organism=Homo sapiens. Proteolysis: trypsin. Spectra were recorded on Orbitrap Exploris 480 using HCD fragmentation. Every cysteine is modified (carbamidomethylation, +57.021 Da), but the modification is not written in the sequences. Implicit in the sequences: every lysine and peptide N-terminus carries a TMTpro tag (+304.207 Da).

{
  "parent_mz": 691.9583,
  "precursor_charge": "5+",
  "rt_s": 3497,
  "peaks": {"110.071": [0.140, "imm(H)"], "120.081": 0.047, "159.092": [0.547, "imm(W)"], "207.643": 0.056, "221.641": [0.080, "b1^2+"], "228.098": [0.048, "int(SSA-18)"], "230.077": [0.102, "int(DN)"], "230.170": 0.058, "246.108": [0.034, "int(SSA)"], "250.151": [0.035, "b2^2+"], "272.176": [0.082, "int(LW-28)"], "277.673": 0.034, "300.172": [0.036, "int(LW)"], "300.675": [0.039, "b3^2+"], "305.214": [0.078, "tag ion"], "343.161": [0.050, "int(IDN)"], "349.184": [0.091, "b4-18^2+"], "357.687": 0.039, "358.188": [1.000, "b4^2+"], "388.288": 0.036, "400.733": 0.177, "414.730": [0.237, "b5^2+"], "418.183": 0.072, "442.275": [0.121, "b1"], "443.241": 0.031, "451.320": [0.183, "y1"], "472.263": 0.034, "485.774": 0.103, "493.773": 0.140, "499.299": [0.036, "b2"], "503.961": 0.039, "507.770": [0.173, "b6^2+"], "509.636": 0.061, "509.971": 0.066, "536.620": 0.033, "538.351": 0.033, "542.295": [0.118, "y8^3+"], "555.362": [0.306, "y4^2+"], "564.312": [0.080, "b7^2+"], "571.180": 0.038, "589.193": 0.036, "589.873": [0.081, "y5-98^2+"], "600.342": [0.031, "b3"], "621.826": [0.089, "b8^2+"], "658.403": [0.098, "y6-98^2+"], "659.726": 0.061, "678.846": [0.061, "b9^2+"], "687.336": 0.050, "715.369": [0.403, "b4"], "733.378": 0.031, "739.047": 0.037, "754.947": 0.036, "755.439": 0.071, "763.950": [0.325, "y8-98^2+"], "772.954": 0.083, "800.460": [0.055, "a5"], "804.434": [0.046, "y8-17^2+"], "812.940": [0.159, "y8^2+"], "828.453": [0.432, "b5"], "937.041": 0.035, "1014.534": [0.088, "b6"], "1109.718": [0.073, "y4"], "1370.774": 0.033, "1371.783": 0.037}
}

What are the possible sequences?
1. HGTDLWIDNMSSAVPNHS(ph)PEKK, 99%

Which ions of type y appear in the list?
y1, y4 and y8.

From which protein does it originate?
ADP-ribosylation factor GTPase-activating protein 2 (ARFGAP2, Q8N6H7), residues 129 to 150.

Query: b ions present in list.
b1, b2, b3, b4, b5, b6, b7, b8 and b9.

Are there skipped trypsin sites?
1; cleavage was missed after K21.